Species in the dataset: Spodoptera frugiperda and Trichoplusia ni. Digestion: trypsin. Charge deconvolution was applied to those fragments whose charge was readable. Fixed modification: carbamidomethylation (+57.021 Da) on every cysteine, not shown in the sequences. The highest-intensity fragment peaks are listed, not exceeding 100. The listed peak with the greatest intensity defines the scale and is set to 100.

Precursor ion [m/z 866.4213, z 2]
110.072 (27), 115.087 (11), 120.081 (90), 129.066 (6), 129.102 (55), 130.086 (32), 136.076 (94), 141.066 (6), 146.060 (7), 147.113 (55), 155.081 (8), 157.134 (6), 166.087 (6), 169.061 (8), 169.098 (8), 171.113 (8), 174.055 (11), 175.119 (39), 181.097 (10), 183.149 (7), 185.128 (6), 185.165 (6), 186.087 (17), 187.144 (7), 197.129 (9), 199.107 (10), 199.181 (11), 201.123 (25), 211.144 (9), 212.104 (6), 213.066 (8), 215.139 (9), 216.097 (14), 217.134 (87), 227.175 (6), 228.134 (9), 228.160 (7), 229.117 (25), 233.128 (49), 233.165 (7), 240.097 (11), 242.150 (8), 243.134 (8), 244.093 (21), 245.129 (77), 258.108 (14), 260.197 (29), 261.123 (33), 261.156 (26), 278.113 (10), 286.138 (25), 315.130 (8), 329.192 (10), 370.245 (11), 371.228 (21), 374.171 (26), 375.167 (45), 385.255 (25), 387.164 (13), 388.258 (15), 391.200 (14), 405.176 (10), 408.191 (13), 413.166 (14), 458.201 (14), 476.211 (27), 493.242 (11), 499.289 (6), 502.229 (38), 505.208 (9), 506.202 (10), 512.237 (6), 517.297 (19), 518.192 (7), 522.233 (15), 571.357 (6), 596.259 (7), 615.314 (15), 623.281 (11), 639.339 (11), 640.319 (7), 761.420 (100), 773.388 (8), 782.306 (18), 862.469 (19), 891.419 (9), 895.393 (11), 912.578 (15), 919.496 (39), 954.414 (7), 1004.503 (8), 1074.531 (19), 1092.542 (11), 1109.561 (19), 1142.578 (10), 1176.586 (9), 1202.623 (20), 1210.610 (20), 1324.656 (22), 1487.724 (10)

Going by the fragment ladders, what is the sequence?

Precursor m/z = 866.4213, charge = 2+, neutral mass = 1730.828 Da.

Here is the y series, read from the C-terminus and starting from water plus a proton (19.018):
y1 147.113: +128.095 = K
y2 260.197: +113.084 = L/I
y3 388.258: +128.061 = Q
y4 517.297: +129.039 = E
y6 761.420: +244.123 = tentatively F + P, or L/I + M, order unknown
y7 862.469: +101.049 = T
y8 919.496: +57.027 = G
y9 1109.561: +190.065 = W(+3.99)
y10 1210.610: +101.049 = T
y11 1324.656: +114.046 = N
y12 1487.724: +163.068 = Y
Step from the last y ion to MH+: 244.11 = tentatively F + P, or L/I + M, order unknown

b ions read from the N-terminal end; the starting point is a proton (1.007):
b2 245.129: +244.122 = tentatively F + P, or L/I + M, order unknown
b3 408.191: +163.062 = Y
b4 522.233: +114.042 = N
b5 623.281: +101.048 = T

From these steps alone: {244.122}YNTW(kyn)GT{244.123}EQLK. L stands for leucine or isoleucine, which have the same mass.

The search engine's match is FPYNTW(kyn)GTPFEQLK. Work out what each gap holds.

FP weighs 244.121, for the gap of 244.122.
PF weighs 244.121, for the gap of 244.123.
Calculated mass 1730.830 Da; observed 1730.828 Da.

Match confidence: very likely, 90%
Assignments: 147.11 [y1], 260.20 [y2], 388.26 [y3], 517.30 [y4], 761.42 [y6], 862.47 [y7], 919.50 [y8], 1109.56 [y9], 1210.61 [y10], 1324.66 [y11], 1487.72 [y12], 245.13 [b2], 408.19 [b3], 522.23 [b4], 623.28 [b5], 129.10 [y1-H2O], 130.09 [y1-NH3], 370.25 [y3-H2O], 371.23 [y3-NH3], 499.29 [y4-H2O], 1092.54 [y9-NH3], 505.21 [b4-NH3], 217.13 [a2], 171.11 [int(TP-CO)], 181.10 [int(TP-H2O)], 199.11 [int(TP)], 216.10 [int(NT)], 233.13 [int(PY-CO)], 240.10 [int(EQ-H2O)], 242.15 [int(QL)], 258.11 [int(EQ)], 261.12 [int(PY)], 278.11 [int(YN)], 374.17 [int(PFE)], 375.17 [int(PYN)], 387.16 [int(FEQ-H2O)], 405.18 [int(FEQ)], 476.21 [int(PYNT)], 502.23 [int(PFEQ)], 615.31 [int(PFEQL)], 120.08 [imm F], 136.08 [imm Y]